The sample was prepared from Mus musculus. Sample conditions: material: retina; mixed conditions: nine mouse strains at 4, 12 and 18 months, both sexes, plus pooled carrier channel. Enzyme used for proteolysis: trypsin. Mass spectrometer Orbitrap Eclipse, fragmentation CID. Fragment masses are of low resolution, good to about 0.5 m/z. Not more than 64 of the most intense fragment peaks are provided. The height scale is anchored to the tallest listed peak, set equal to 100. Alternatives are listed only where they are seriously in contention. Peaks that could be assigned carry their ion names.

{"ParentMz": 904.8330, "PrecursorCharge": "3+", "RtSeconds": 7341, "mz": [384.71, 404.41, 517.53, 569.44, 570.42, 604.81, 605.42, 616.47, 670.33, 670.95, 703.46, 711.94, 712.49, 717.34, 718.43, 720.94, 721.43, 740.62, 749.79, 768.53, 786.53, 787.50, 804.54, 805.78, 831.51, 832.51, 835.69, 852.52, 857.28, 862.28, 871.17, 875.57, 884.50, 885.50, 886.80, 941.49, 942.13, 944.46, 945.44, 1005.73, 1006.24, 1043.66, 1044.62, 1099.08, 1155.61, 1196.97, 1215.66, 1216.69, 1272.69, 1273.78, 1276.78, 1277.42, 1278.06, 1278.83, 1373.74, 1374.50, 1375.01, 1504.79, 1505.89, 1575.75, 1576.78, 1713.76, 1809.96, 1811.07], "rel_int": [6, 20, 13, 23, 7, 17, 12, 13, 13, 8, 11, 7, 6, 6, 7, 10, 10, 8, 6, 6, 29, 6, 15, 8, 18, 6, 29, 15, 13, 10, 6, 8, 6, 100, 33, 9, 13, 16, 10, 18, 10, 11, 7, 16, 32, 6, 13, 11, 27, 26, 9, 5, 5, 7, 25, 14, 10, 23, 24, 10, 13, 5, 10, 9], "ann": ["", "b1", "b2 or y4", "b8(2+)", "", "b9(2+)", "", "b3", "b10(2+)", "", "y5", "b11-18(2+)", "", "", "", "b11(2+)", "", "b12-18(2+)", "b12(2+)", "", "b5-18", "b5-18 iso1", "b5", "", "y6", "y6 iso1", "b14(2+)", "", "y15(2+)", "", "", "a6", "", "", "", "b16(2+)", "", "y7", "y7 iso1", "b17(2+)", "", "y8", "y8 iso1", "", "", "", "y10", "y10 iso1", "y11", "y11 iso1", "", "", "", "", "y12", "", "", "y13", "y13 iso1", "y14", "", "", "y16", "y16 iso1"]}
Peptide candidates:
  (+304.21)-VLVTSVPHAMTGGDVLQWITQR	confident, 99%
PTMs: a TMTpro tag on the N-terminus
Chemical formula: C115[13C]7H199N31[15N]2O34S
Monoisotopic mass: 2711.4753 Da
Mass error: +0.7 ppm
Source protein: Regulator of G-protein signaling 9 (Rgs9, O54828)
Order not fixed by the main ion series: L2-V3, T4-S5, G13-D14, W18-R22